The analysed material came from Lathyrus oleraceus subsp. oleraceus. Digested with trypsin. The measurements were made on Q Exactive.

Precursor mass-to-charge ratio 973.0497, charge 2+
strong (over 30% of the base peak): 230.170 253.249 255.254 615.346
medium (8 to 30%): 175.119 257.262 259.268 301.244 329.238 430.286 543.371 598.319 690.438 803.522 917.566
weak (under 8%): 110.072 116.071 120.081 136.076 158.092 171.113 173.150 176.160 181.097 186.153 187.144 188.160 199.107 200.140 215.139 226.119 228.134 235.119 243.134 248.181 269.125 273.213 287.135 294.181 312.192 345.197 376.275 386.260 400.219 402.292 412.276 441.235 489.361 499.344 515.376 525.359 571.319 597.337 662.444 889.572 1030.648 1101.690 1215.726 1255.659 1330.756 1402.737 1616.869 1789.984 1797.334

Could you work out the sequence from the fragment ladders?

The precursor, m/z 973.0497 with charge state 2+, has neutral mass 1944.085 Da.

y fragments, read from the C-terminus, starting with one water and one proton (19.018):
y1 175.119: +156.101 = R
y(n) 615.346: +440.227 = residues left unassigned
y(n) 1255.659: +640.313 = residues left unassigned
y(n) 1402.737: +147.078 = F
y(n) 1616.869: +214.132 = a gap that may be L/I + T (this step gives no order)
From the last y ion to the whole peptide (MH+): 328.22 = V with the terminal +229.16

Take a proton (1.007) as the start and read the b series from the N-terminus:
b1 329.238: +328.231 = V with the terminal +229.16
b2 430.286: +101.048 = T
b3 543.371: +113.085 = L/I
b4 690.438: +147.067 = F
b5 803.522: +113.084 = L/I
b6 917.566: +114.044 = N
b7 1030.648: +113.082 = L/I
b8 1101.690: +71.042 = A
b9 1215.726: +114.036 = N
b10 1330.756: +115.030 = D

Reading, N- to C-terminus: [TMT6plex]-VTLFLNLAND<gap 440.227>R (unresolved stretches are given as masses). Leu and Ile weigh the same, so both are written L.

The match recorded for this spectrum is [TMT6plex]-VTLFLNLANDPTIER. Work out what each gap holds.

- PTIE: calculated 440.227, observed 440.227
Total: 1944.088 Da calculated, 1944.085 Da from the precursor.

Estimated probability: 0.99
Fragment ions:
y1 +R: 175.12
y5: 615.35
y11: 1255.66
y12 +F: 1402.74
y14 +TL: 1616.87
b1 +[TMT6plex]-V: 329.24
b2 +T: 430.29
b3 +L: 543.37
b4 +F: 690.44
b5 +L: 803.52
b6 +N: 917.57
b7 +L: 1030.65
b8 +A: 1101.69
b9 +N: 1215.73
b10 +D: 1330.76
y1-17: 158.09
y2-17: 287.14
y3-17: 400.22
y5-18: 597.34
y5-17: 598.32
b2-18: 412.28
b3-18: 525.36
a1: 301.24
a2: 402.29
a3: 515.38
a4: 662.44
a6: 889.57
PT-28 internal: 171.11
PT-18 internal: 181.10
TL-28 internal: 187.14
PT internal: 199.11
LN-28 internal: 200.14
TL internal: 215.14
LN internal: 228.13
IE internal: 243.13
PTI-18 internal: 294.18
PTI internal: 312.19
PTIE internal: 441.24
imm(F): 120.08
whole tag: 230.17